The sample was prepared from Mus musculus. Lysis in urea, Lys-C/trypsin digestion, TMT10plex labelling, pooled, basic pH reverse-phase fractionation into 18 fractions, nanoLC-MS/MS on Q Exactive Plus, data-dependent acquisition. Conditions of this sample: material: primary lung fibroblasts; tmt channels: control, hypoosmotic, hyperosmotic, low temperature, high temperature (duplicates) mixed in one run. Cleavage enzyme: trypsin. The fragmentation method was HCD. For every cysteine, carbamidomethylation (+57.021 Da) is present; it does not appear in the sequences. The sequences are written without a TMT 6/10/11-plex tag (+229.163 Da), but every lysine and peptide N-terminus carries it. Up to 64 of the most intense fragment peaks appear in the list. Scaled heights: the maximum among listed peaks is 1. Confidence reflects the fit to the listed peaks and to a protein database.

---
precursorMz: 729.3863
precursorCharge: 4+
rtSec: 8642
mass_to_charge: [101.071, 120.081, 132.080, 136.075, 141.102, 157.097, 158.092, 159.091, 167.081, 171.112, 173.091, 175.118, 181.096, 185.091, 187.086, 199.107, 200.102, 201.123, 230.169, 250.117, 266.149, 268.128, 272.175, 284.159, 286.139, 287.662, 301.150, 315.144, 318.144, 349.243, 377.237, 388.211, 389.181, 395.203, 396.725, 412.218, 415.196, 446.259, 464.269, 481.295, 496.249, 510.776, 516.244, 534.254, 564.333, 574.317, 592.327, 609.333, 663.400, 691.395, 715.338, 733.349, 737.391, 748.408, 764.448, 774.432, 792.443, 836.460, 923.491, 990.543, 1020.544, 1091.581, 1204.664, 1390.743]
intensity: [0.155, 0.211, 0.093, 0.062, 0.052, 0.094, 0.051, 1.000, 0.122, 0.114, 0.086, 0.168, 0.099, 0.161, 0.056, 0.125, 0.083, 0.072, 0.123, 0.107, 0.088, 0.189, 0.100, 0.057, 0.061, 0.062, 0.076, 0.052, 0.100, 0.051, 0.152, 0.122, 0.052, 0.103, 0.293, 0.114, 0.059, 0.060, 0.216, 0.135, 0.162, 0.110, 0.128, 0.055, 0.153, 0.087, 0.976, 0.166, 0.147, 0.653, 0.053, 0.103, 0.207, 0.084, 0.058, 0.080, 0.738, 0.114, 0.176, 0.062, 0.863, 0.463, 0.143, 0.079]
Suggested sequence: FSQVTPTSFTAQWIAPSVQLTGYR, 99%
PTMs: only the fixed ones | Chemical formula: C132[13C]4H205N32[15N]O38 | Monoisotopic mass: 2913.5228 Da | Matched intensity: 86% | Neutral mass: 2913.516 Da
Assignments: y1+ at 175.118, y3+ at 395.203, y4+ at 496.249, y5+ at 609.333, y6+ at 737.391, y7+ at 836.460, y8+ at 923.491, y9+ at 1020.544, y9++ at 510.776, y10+ at 1091.581, y11+ at 1204.664, y12+ at 1390.743, b1+ at 377.237, b2+ at 464.269, b3+ at 592.327, b4+ at 691.395, b5+ at 792.443, b7+ at 990.543, y1-NH3+ at 158.092, b2-H2O+ at 446.259, b3-H2O+ at 574.317, b5-H2O+ at 774.432, a1+ at 349.243, a3+ at 564.333, a4+ at 663.400, a5+ at 764.448, int PS-CO at 157.097, int PS-H2O at 167.081, int TP-CO at 171.112, int TA at 173.091, int TP-H2O at 181.096, int PS at 185.091, int TP at 199.107, int AQ at 200.102, int VT at 201.123, int PSV-H2O at 266.149, int PTS-H2O at 268.128, int PSV at 284.159, int PTS at 286.139, int TAQ at 301.150, int QW at 315.144, int PSVQ at 412.218, int PTSFT at 534.254, immonium Q at 101.071, immonium F at 120.081, immonium Y at 136.075, immonium W at 159.091, cleaved tag at 230.169